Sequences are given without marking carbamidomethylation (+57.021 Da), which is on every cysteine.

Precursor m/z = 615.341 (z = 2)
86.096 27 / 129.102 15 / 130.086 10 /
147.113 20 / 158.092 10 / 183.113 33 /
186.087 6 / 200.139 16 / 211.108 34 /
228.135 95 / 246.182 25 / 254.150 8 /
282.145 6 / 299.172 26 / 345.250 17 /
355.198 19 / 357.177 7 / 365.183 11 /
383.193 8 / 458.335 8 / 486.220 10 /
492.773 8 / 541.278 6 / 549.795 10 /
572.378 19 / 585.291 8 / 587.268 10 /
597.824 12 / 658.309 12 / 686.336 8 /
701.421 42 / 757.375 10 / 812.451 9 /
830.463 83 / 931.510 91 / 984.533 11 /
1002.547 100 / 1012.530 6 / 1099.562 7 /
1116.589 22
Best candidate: LNATEENLVVK
How sure: confident
Modified residues: none | Molecular formula: C53H92N14O19 | Theoretical neutral mass: 1228.6663 Da | Protein: Uncharacterized protein (KIW84_074098, A0A9D4VSV0) | Location: 765-775 | Measured neutral mass: 1228.667 Da | Residues whose order the peaks leave open: none
Interpreted peaks: 1002.547 y9, 228.135 b2, 931.510 y8, 830.463 y7, 701.421 y6, 211.108 b2-NH3, 86.096 imm L/I, 299.172 b3, 246.182 y2, 1116.589 y10, 147.113 y1, 572.378 y5, 345.250 y3, 200.139 a2, 129.102 y1-H2O, 658.309 b6, 984.533 y9-H2O, 549.795 y10-H2O 2+, 486.220 int. EENL, 130.086 y1-NH3, 158.092 int. NA-CO, 812.451 y7-H2O, 458.335 y4, 492.773 y9-H2O 2+, 383.193 b4-NH3, 1099.562 y10-NH3, 357.177 int. ENL, 186.087 int. NA, 282.145 b3-NH3

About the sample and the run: The sample under study is from Lathyrus oleraceus. Pea chloroplasts were lysed, and membranes were separated on discontinuous then continuous sucrose gradients. Fractions were TCA-precipitated, gel-loaded and digested in-gel with trypsin. Peptides were run by nano-LC-MS/MS on a CSH C18 column with an Orbitrap Eclipse and searched with Mascot. Sample conditions: material: chloroplast membrane fraction; extract: sucrose gradient membrane fraction, in-gel tryptic digest. Enzyme used for proteolysis: trypsin. Note that the instrument was Orbitrap Eclipse.